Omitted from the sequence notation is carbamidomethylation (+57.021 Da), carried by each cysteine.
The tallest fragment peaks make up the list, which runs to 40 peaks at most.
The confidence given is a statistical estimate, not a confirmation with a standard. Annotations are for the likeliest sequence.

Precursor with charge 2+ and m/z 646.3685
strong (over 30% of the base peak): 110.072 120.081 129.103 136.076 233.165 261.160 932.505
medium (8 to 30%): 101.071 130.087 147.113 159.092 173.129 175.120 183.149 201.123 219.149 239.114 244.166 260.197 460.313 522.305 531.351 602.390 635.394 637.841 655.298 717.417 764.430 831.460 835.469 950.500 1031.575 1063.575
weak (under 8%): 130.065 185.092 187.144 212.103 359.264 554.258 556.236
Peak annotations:
  147.113 y1
  260.197 y2
  359.264 y3
  460.313 y4
  531.351 y5
  602.390 y6
  717.417 y7
  831.460 y8
  932.505 y9
  1031.575 y10
  261.160 b2
  129.103 y1-H2O
  130.087 y1-NH3
  233.165 a2
  173.129 internal-VT-CO
  201.123 internal-VT
  120.081 imm F
Top hit: LFVTNDAATVLK, firm, 99%
PTMs: none; Calculated mass: 1290.7184 Da; Precursor error: +3.2 ppm; Intensity explained: 63%; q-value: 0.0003; Observed mass: 1290.722 Da
Likely co-fragmented peptide: QTLDAEIAIYR/2 at m/z 646.85, with y1 175.120, y4 522.305, y6 764.430, y7 835.469, y8 950.500, y9 1063.575

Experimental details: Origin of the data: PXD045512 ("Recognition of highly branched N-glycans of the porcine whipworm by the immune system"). The sample was prepared from Trichuris suis. The study characterises N-glycans of the porcine whipworm Trichuris suis and tests their recognition by lectins, C-reactive protein and infected pig sera using a natural glycan microarray. The deposited LC-MS/MS run is a proteomic identification of a selected SDS-PAGE gel band from worm material. The sample was digested using trypsin. The spectra were recorded on Q Exactive.